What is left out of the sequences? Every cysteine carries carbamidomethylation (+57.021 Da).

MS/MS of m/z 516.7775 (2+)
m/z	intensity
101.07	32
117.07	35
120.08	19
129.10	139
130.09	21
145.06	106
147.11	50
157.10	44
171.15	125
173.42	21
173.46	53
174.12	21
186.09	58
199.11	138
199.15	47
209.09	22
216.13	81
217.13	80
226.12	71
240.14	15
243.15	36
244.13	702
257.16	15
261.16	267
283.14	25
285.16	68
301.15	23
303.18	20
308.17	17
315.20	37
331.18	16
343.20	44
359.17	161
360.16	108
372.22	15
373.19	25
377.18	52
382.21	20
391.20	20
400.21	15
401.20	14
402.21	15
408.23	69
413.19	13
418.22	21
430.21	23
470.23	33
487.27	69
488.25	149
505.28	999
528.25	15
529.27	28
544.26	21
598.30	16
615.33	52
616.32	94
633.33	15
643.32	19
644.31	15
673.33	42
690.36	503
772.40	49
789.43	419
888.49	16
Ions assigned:
  147.11 y1
  261.16 y2
  408.23 y3
  505.28 y4
  633.33 y5
  690.36 y6
  789.43 y7
  888.49 y8
  145.06 b2
  244.13 b3
  343.20 b4
  772.40 b8
  129.10 y1-H2O
  130.09 y1-NH3
  243.15 y2-H2O
  391.20 y3-NH3
  487.27 y4-H2O
  488.25 y4-NH3
  616.32 y5-NH3
  673.33 y6-NH3
  226.12 b3-H2O
  382.21 b5-H2O
  117.07 a2
  216.13 a3
  315.20 a4
  157.10 internal-GV
  171.15 internal-VV-CO
  186.09 internal-GQ
  199.15 internal-VV
  283.14 internal-GQP
  285.16 internal-VGQ
  359.17 internal-PFN
  430.21 internal-GQPF
  101.07 imm. Q
  120.08 imm. F
Top hit: SGVVGQPFNK (99%)
Elemental formula: C46H73N13O14; Monoisotopic mass: 1031.5400 Da; Mass error: +0.4 ppm; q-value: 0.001; Protein's organism: Fusobacterium nucleatum; Precursor neutral mass: 1031.540 Da; Termini: one end was not made by the enzyme

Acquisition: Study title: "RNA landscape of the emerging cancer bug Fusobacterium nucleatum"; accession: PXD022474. The sample was obtained from Fusobacterium nucleatum subsp. nucleatum ATCC 23726. Sample details: strain: ATCC 23726. Proteolytic enzyme: trypsin. The peptide ions were fragmented by HCD; the mass spectrometer was Orbitrap Fusion.